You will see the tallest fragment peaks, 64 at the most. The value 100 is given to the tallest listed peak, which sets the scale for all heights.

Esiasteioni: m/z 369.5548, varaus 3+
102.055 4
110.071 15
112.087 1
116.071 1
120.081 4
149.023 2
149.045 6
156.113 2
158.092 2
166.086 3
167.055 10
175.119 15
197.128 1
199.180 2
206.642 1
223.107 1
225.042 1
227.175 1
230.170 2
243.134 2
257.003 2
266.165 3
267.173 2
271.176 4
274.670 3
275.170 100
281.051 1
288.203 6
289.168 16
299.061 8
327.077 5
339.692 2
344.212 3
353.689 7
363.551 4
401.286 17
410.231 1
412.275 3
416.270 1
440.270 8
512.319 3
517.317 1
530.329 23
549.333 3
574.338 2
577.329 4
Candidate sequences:
* [TMT6plex]-ELSM[Oxidation]LLR - firm
Backbone bonds with an ion: 4 of 6
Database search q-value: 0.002
Measured neutral mass: 1105.643 Da
Stretches of unproven order: E1-S3
Peak labels:
102.055: immonium E
112.087: immonium R-17
158.092: y1-17
175.119: y1
230.170: whole tag
271.176: y2-17
274.670: y4^2+
288.203: y2
363.551: prec-18^3+
401.286: y3

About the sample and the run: The sample comes from Oceanidesulfovibrio marinus. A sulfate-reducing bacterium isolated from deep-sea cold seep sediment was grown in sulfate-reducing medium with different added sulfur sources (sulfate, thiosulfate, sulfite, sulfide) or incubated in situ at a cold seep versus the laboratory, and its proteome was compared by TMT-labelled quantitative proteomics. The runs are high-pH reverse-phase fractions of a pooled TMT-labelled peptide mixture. The protease used was trypsin. The fragmentation method was HCD, and the measurements were made on Q Exactive Plus.